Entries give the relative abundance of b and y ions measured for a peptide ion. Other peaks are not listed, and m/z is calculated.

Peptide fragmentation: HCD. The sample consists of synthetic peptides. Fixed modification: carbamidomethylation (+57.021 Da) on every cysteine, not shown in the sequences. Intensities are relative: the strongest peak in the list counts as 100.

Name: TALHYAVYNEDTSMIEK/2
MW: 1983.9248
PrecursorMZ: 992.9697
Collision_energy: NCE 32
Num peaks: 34
147.113 26 y1
173.092 20 b2
276.155 38 y2
286.176 8 b3
389.239 34 y3
423.235 100 b4
520.280 20 y4
581.780 7 b10++
586.298 79 b5
607.312 22 y5
639.293 14 b11++
657.336 78 b6
689.817 10 b12++
708.360 81 y6
756.404 60 b7
823.387 19 y7
850.385 53 y14++
906.927 6 y15++
919.467 25 b8
952.429 16 y8
1033.510 8 b9
1066.472 31 y9
1162.553 15 b10
1229.535 76 y10
1277.580 20 b11
1328.604 51 y11
1378.627 8 b12
1399.641 99 y12
1465.659 11 b13
1562.704 80 y13
1596.700 7 b14
1699.763 12 y14
1709.784 5 b15
1838.827 6 b16

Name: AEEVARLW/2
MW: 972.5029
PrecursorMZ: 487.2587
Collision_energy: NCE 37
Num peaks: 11
201.087 45 b2
205.097 12 y1
318.181 11 y2
330.130 9 b3
474.282 25 y3
545.319 50 y4
644.388 100 y5
656.336 6 b6
769.420 1 b7
773.430 74 y6
902.473 9 y7

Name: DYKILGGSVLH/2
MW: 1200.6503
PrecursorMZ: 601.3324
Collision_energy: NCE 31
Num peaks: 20
156.077 100 y1
269.161 18 y2
279.098 3 b2
368.229 3 y3
398.240 1 y8++
407.193 12 b3
455.261 2 y4
462.287 23 y9++
512.283 6 y5
520.277 35 b4
543.819 11 y10++
569.304 37 y6
633.361 10 b5
682.388 54 y7
690.382 1 b6
795.472 32 y8
834.436 2 b8
923.567 5 y9
933.504 3 b9
1046.588 19 b10

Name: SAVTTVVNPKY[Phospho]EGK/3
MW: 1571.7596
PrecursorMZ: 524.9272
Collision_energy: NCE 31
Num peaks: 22
147.113 9 y1
159.076 49 b2
204.134 13 y2
258.145 16 b3
333.177 2 y3
359.193 5 b4
401.181 9 y6++
458.202 16 y7++
460.240 3 b5
507.736 26 y8++
557.271 33 y9++
576.207 10 y4
607.794 59 y10++
658.318 100 y11++
704.302 6 y5
707.853 32 y12++
743.371 3 y13++
801.354 64 y6
915.397 48 y7
1014.466 30 y8
1113.534 10 y9
1214.582 3 y10